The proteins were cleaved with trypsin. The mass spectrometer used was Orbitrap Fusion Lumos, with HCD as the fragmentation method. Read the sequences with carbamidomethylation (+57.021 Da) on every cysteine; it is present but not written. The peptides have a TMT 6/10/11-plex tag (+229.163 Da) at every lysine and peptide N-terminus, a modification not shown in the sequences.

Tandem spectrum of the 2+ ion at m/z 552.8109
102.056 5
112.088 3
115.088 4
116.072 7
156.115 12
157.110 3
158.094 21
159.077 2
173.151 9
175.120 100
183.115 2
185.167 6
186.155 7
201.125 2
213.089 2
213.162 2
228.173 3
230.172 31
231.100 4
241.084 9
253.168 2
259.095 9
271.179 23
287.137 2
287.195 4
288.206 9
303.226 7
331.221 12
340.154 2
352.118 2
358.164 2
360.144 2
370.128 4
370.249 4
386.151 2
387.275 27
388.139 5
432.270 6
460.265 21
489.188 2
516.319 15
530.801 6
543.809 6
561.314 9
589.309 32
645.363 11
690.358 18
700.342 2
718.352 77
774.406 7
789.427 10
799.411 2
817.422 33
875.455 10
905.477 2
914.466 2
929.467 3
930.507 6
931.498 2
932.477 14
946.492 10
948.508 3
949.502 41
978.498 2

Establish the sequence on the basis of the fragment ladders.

The precursor appears at m/z 552.8109 with charge 2+; its neutral mass is 1103.607 Da.

y ions in order from the C-terminus, measured from water plus a proton (19.018):
y1 175.120: +156.102 = R
y2 288.206: +113.086 = L/I
y3 387.275: +99.069 = V
y4 516.319: +129.044 = E
y5 645.363: +129.044 = E
y6 774.406: +129.043 = E
The last y ion falls 330.21 short of MH+, which corresponds to T with the terminal +229.16

b series, read from the N-terminus, beginning at a proton (1.007):
b1 331.221: +330.214 = T with the terminal +229.16
b2 460.265: +129.044 = E
b3 589.309: +129.044 = E
b4 718.352: +129.043 = E
b5 817.422: +99.070 = V
b6 930.507: +113.085 = L/I
Last b ion to MH+ minus water: 156.10 = R

Answer: the peptide is TEEEVLR, with calculated mass 1103.603 Da. These steps cannot tell L from I.

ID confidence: 0.95
Next best: TEEEVIR (prob. 0.05)
Assignments for the leading candidate:
102.056,imm E
112.088,imm R-NH3
157.110,y1-H2O
158.094,y1-NH3
175.120,y1
185.167,int VL-CO
213.162,int VL
230.172,intact tag
231.100,int EE-CO
241.084,int EE-H2O
259.095,int EE
271.179,y2-NH3
288.206,y2
303.226,a1
331.221,b1
340.154,int EEV-H2O
358.164,int EEV
370.128,int EEE-H2O
370.249,y3-NH3
387.275,y3
388.139,int EEE
432.270,a2
460.265,b2
516.319,y4
543.809,precursor-H2O++
561.314,a3
589.309,b3
645.363,y5
690.358,a4
700.342,b4-H2O
718.352,b4
774.406,y6
789.427,a5
799.411,b5-H2O
817.422,b5
930.507,b6